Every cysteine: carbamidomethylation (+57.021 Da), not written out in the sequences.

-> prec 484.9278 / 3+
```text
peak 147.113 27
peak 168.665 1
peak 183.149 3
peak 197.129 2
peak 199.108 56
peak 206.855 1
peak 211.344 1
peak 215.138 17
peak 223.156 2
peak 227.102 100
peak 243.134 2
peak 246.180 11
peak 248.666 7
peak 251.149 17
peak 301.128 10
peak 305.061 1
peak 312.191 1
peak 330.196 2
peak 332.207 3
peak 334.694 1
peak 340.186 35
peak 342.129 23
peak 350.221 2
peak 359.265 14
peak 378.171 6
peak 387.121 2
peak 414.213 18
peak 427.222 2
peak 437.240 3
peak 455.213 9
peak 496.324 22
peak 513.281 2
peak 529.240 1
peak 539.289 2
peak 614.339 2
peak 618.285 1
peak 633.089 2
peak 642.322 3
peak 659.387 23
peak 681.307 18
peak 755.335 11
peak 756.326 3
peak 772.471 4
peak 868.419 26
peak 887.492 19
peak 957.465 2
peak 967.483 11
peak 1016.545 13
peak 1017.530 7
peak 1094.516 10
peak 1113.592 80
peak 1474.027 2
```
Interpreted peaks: 147.113 [y1]; 246.180 [y2]; 359.265 [y3]; 496.324 [y4]; 248.666 [y4²⁺]; 659.387 [y5]; 330.196 [y5²⁺]; 772.471 [y6]; 887.492 [y7]; 1016.545 [y8]; 1113.592 [y9]; 227.102 [b2]; 340.186 [b3]; 437.240 [b4]; 681.307 [b6]; 1094.516 [b9]; 199.108 [a2]; 312.191 [a3]; 215.138 [int. EL-CO]; 223.156 [int. HL-CO]; 243.134 [int. EL]; 251.149 [int. HL]; 301.128 [int. YH]; 342.129 [int. PED]; 350.221 [int. HLV]; 414.213 [int. LYH]; 455.213 [int. LPED]; 513.281 [int. YHLV]; 529.240 [int. DLYH]; 755.335 [int. PEDLYH]
Candidates:
* PELPEDLYHLVK: very high
Molecular formula: C68H105N15O20
Precursor mass error: -3.1 ppm
Explained intensity: 87%
Backbone bonds with an ion: 10 of 11

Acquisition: The sample is from Caenorhabditis elegans. Experimental condition: material: whole worm lysate, RNA bait pulldown; time: gravid adult; medium: NGM plates with E. coli HB101. Proteins were digested with trypsin. Instrument: Q Exactive. The software merged each recognised isotope cluster into one peak at charge 1.